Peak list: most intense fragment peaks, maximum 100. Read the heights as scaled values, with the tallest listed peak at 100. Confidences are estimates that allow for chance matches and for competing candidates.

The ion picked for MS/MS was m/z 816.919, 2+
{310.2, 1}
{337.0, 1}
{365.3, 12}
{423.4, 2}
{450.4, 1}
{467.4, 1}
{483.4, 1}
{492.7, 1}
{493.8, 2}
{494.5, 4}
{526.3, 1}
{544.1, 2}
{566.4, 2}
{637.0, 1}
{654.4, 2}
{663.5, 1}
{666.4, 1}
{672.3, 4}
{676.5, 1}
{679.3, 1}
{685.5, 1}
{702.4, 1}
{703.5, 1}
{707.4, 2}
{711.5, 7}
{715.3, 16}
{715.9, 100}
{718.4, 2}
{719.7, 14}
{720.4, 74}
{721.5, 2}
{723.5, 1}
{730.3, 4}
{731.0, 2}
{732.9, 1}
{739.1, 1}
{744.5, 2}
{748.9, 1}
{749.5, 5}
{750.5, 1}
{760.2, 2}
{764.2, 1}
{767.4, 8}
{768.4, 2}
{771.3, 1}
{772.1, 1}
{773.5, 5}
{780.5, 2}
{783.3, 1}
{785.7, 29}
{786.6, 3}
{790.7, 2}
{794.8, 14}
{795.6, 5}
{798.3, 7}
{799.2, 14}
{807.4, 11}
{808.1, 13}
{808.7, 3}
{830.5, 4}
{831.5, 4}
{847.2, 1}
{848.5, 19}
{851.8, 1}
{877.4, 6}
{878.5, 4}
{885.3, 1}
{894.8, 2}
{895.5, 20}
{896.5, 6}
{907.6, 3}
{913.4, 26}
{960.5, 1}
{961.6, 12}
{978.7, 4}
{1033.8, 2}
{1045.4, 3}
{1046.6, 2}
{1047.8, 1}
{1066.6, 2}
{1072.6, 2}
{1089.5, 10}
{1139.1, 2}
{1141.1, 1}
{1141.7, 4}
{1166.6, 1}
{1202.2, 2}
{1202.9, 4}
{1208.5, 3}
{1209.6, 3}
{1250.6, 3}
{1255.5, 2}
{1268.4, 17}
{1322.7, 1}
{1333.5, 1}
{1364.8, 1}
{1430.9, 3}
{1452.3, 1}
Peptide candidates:
1. TTPMLQLQPEEPSR[Label:13C(6)] (prob. 0.99)
Modified residues: a heavy SILAC label on R14
Formula: C63[13C]6H115N19O24S
Monoisotopic mass: 1631.8284 Da
Intensity explained: 62%
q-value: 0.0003
Assignments: {"y3": 365.3, "y4": 494.5, "b6-H2O": 654.4, "b6": 672.3, "y12²⁺": 715.9, "y6": 720.4, "y6 isotope": 721.5, "b7-H2O": 767.4, "b7": 785.7, "b7 isotope": 786.6, "precursor-H2O²⁺": 808.1, "y7-H2O": 830.5, "y7": 848.5, "b8-H2O": 895.5, "b8": 913.4, "y8": 961.6, "y9": 1089.5, "b11-H2O": 1250.6, "b11": 1268.4, "y12": 1430.9}

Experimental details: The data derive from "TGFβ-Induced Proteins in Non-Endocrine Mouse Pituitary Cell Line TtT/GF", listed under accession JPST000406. Organism(s): Mus musculus. Sample conditions: strain: TtT/GF; material: cultured cells; silac mix: vehicle (light) and SB431542 TGFβ receptor I inhibitor (heavy); fraction: fraction 4. The digestion used trypsin. The instrument in this experiment was LTQ Orbitrap. Expect fragment mass errors of up to 0.5 m/z.